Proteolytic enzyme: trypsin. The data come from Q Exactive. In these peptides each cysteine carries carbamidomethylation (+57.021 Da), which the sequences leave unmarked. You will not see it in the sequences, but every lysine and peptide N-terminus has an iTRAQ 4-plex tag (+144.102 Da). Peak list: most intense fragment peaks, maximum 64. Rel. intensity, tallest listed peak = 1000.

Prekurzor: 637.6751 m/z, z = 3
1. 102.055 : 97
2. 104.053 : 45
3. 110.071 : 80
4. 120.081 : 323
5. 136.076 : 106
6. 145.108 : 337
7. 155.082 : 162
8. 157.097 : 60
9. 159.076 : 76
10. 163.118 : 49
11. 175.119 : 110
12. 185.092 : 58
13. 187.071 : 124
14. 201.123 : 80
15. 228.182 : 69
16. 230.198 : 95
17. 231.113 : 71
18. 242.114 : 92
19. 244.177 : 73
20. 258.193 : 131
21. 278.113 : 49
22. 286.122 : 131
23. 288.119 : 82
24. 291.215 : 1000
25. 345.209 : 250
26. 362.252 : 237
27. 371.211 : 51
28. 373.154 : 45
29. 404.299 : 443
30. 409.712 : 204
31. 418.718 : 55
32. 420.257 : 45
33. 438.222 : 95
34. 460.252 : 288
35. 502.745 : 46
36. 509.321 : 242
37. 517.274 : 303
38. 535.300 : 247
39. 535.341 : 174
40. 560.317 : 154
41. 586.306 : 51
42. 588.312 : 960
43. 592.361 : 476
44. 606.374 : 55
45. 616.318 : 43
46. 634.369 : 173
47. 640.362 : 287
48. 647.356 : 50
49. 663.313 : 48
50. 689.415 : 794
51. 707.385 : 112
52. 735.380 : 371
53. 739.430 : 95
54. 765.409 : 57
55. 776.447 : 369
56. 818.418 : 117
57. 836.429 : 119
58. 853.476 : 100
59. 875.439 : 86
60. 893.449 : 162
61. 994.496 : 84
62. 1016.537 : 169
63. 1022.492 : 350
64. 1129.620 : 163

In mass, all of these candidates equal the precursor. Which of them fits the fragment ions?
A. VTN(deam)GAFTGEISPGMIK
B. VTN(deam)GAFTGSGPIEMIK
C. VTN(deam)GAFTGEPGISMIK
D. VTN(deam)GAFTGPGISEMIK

Candidate A, VTN(deam)GAFTGEISPGMIK.

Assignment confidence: confident
Assigned peaks: 102.055: imm(E) | 104.053: imm(M) | 120.081: imm(F) | 145.108: cleaved tag | 155.082: internal PG | 157.097: internal SP-CO | 159.076: internal TG | 185.092: internal SP | 187.071: internal GE | 201.123: internal IS | 242.114: internal SPG | 244.177: b(1) | 286.122: internal PGM | 288.119: internal TGE | 291.215: y(1) | 345.209: y(5)(2+) | 373.154: internal SPGM | 404.299: y(2) | 460.252: b(3) | 517.274: b(4) | 535.341: y(3) | 560.317: a(5) | 588.312: b(5) | 592.361: y(4) | 689.415: y(5) | 707.385: a(6) | 735.380: b(6) | 776.447: y(6) | 818.418: b(7)-H2O | 836.429: b(7) | 875.439: b(8)-H2O | 893.449: b(8) | 994.496: a(9) | 1022.492: b(9)